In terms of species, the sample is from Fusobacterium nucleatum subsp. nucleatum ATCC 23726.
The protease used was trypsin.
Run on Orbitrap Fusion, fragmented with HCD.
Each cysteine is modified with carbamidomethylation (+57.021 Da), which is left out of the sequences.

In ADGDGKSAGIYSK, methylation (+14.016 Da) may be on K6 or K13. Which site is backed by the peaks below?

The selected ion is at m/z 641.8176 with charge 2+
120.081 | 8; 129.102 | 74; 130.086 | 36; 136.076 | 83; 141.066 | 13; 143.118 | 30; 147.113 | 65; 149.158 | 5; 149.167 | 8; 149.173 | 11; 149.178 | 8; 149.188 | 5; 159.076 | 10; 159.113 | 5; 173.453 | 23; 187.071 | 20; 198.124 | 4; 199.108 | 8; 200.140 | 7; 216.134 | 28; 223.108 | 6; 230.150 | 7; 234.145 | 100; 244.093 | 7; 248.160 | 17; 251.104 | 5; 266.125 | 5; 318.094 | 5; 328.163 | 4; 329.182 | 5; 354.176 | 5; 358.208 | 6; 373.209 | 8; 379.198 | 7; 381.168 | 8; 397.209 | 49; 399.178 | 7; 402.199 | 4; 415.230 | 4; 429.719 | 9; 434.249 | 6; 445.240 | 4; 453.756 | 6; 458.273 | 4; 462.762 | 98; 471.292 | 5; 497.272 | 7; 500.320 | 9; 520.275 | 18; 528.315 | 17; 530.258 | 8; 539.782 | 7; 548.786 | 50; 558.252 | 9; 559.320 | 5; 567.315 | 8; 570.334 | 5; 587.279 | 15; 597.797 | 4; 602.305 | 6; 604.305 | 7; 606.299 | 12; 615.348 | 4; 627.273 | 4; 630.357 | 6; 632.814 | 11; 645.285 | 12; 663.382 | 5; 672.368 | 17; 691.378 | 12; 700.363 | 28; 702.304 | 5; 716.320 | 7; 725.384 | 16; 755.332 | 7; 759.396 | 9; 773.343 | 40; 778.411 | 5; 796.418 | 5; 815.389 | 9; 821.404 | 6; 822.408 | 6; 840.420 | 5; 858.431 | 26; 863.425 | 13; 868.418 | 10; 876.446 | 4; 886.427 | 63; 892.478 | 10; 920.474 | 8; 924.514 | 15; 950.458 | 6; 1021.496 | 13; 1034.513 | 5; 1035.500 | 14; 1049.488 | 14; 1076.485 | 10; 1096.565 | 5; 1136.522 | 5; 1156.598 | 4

Looking at y1 at 147.113, y2 at 234.145 and b10 at 886.427, the match is with K6, not with K13. The modified site is K6, giving ADGDGK[Methyl]SAGIYSK.

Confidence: fairly confident
Fragment matches:
234.145  y2
462.762  y9++
136.076  imm Y
129.102  y1-H2O
147.113  y1
886.427  b10
548.786  y11++
397.209  y3
773.343  b9
130.086  y1-NH3
216.134  y2-H2O
858.431  a10
187.071  b2
520.275  y10++
725.384  y7
924.514  y9
1049.488  b11
1021.496  a11
645.285  b7
606.299  y12++
632.814  parent-H2O++
868.418  b10-H2O
159.076  a2
558.252  b6
530.258  a6
567.315  y5
200.140  internal GK[Methyl]
755.332  b9-H2O
539.782  y11-H2O++
379.198  y3-H2O
716.320  b8
230.150  internal K[Methyl]S
244.093  b3
453.756  y9-H2O++
223.108  internal YS-CO
358.208  internal GK[Methyl]SA
434.249  y8++
1096.565  y11
251.104  internal YS
1136.522  b12
329.182  internal SAGI
402.199  internal DGK[Methyl]S
627.273  b7-H2O